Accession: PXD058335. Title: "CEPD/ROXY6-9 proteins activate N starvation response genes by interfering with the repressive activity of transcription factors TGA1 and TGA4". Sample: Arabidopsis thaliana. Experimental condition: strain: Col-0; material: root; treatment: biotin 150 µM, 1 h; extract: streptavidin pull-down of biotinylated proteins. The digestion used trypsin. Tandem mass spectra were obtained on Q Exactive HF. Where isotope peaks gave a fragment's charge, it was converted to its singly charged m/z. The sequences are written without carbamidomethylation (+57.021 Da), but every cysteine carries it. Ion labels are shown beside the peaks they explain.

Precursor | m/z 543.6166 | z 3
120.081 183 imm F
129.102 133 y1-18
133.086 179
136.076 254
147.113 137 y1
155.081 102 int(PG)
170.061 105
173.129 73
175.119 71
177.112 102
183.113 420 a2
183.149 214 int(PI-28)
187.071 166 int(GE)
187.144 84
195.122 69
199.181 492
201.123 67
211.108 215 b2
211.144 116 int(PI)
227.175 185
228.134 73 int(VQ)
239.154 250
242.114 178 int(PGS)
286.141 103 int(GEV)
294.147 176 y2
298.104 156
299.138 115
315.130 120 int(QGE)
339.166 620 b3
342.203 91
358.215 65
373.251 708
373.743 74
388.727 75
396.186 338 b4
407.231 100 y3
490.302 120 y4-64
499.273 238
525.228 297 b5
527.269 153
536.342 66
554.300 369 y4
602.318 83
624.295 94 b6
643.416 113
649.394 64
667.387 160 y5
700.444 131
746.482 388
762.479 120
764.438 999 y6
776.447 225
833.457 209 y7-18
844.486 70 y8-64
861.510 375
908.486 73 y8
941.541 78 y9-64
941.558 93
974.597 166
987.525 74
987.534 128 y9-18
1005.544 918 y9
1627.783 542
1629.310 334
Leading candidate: [-17.0265]-QVQGEVPGSPIFIM[+15.9949]K
Reliability: 0.99
Error: -0.0 ppm
Share of listed intensity explained: 52%
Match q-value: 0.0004
Measured neutral mass: 1627.828 Da